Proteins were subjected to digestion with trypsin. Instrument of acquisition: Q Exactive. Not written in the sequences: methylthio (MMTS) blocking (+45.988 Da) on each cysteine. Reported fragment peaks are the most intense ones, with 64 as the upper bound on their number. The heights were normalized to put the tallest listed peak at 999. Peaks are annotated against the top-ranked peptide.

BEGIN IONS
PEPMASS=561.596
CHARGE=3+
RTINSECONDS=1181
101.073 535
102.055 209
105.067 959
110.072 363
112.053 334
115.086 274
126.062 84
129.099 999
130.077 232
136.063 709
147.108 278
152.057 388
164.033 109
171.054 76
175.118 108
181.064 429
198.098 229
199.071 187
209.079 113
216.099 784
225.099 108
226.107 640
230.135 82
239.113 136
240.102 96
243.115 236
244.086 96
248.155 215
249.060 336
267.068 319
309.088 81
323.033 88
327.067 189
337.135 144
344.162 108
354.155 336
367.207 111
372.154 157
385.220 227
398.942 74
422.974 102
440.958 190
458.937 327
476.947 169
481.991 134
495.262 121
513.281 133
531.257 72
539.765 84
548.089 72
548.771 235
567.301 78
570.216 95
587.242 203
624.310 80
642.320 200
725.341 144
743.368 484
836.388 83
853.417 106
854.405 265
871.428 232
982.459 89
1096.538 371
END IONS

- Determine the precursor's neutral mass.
  First m/z − 1.00728, then × 3: 1681.766 Da.

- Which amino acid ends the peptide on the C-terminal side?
  Lysine (K)

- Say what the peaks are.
  * 385.220 = y3+
* 513.281 = y4+
* 642.320 = y5+
* 743.368 = y6+
* 871.428 = y7+
* 1096.538 = y9+
* 548.771 = y9++
* 216.099 = b2+
* 587.242 = b5+
* 367.207 = y3-H2O+
* 495.262 = y4-H2O+
* 624.310 = y5-H2O+
* 853.417 = y7-H2O+
* 854.405 = y7-NH3+
* 982.459 = y8-NH3+
* 539.765 = y9-H2O++
* 725.341 = y12-H2O++
* 199.071 = b2-NH3+
* 570.216 = b5-NH3+
* 372.154 = int QNE
* 102.055 = imm. E
* 110.072 = imm. H

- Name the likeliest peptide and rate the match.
  SQQNEPQQTEQHTK, probability 0.99

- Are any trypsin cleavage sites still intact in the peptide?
  Zero.